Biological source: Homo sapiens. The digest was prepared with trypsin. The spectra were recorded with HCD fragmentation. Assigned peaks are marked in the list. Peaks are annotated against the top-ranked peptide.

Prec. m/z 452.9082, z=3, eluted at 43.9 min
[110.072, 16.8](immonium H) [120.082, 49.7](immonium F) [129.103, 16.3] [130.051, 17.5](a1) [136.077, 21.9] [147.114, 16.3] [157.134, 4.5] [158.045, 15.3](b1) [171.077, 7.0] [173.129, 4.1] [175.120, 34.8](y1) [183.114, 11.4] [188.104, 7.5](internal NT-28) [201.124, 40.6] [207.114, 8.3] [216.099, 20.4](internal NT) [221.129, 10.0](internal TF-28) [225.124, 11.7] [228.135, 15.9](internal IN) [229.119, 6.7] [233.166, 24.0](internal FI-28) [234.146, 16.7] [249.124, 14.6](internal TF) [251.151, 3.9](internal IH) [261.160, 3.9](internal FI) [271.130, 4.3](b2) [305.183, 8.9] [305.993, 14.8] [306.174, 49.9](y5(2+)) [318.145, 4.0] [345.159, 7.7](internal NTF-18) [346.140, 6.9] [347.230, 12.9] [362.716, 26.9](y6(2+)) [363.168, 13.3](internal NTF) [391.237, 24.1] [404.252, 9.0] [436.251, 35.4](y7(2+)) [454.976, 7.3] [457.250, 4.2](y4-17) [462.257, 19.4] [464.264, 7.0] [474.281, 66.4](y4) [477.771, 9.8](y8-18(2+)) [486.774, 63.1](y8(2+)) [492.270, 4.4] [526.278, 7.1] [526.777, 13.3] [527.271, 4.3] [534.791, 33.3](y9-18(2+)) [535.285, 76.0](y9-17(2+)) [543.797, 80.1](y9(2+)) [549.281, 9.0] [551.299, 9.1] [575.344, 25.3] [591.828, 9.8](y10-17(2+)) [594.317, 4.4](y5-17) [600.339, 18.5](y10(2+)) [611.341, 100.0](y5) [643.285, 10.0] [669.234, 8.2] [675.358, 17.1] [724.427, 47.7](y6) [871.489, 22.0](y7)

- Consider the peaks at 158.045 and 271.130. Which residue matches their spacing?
  A difference of 113.085 is observed; it matches leucine or isoleucine (L/I), residue mass 113.084.

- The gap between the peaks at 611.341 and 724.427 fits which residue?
  The gap comes to 113.086. The residue that fits is leucine or isoleucine (L/I), residue mass 113.084.

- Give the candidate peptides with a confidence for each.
  [Acetyl]-DINTFIHGNKR
Est. probability: 99%

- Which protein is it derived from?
  Angiogenin (ANG, P03950), residues 65 to 75.